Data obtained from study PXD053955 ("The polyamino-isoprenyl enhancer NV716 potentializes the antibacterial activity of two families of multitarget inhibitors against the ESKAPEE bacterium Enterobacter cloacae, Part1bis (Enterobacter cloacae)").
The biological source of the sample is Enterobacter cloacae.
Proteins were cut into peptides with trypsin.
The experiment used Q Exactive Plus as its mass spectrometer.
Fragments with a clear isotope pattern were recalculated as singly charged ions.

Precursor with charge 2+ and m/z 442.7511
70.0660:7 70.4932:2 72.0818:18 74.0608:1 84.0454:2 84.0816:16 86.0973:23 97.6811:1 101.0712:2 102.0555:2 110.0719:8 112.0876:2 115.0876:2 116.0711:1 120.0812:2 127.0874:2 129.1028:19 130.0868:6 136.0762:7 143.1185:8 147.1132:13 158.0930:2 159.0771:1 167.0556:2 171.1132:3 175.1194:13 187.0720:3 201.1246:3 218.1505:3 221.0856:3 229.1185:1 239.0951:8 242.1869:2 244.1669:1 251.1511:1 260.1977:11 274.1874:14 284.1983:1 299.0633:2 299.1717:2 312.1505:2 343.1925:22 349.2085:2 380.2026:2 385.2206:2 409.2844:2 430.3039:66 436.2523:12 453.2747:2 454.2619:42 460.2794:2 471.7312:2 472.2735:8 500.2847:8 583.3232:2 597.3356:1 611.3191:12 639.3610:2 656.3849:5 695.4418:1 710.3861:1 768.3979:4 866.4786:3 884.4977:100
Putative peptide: VERPEVR (probable)
PTMs: none
Chemical formula: C37H65N13O12
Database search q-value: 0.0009
Source protein: Glycerol kinase (glpK, A0ABD0BJI0)
Observed mass: 883.488 Da
Labelled peaks:
70.0660: immonium P
72.0818: immonium V
84.0454: immonium E-H2O
102.0555: immonium E
112.0876: immonium R-NH3
158.0930: y1-NH3
175.1194: y1
201.1246: a2
229.1185: b2
274.1874: y2
385.2206: b3
500.2847: y4
583.3232: a5
611.3191: b5
639.3610: y5-NH3
656.3849: y5
710.3861: b6
768.3979: y6-NH3
884.4977: precursor